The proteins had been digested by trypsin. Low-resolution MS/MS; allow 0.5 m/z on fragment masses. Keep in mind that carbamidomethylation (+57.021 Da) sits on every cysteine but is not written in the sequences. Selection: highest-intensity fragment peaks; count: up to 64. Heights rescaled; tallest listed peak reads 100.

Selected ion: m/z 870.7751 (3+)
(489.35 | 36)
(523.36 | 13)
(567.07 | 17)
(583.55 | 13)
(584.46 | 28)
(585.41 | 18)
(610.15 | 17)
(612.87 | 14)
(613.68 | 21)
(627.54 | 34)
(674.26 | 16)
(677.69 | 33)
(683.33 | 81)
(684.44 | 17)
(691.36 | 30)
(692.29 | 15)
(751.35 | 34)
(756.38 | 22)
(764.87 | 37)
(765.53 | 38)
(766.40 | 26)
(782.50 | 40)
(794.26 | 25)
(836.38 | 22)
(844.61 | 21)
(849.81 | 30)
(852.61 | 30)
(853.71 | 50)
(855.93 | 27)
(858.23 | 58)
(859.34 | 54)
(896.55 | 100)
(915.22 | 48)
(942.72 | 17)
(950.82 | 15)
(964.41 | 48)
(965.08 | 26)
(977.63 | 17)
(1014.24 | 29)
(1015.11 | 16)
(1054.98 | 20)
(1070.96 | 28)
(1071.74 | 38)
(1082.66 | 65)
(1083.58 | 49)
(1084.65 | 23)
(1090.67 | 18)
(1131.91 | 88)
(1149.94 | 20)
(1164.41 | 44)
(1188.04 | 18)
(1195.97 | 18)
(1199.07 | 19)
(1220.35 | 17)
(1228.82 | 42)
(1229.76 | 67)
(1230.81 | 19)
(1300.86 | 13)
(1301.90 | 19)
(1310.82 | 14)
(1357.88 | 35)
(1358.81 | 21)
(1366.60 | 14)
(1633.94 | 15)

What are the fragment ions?
584.46 y4; 683.33 y5; 684.44 y5 13C; 691.36 b11^2+ or b5-17; 764.87 b12^2+ or y12^2+; 782.50 y6; 858.23 b13^2+; 896.55 y7; 915.22 b14^2+; 964.41 b15^2+; 1014.24 b16^2+; 1070.96 b17^2+; 1082.66 y8; 1164.41 b18^2+; 1228.82 b19^2+; 1229.76 y9; 1230.81 y9 13C; 1300.86 y10; 1310.82 b10

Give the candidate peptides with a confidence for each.
YQNK[Label:13C(6)15N(2)]R[Label:13C(6)15N(4)]PDYINAFWNVVNWEK[Label:13C(6)15N(2)] (0.99)

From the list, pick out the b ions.
b10, b13, b14, b15, b16, b17, b18 and b19.

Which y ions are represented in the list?
y4, y5, y6, y7, y8, y9 and y10.

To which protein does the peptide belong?
superoxide dismutase (sodA_2, A0A9P2YVB5), residues 89 to 108.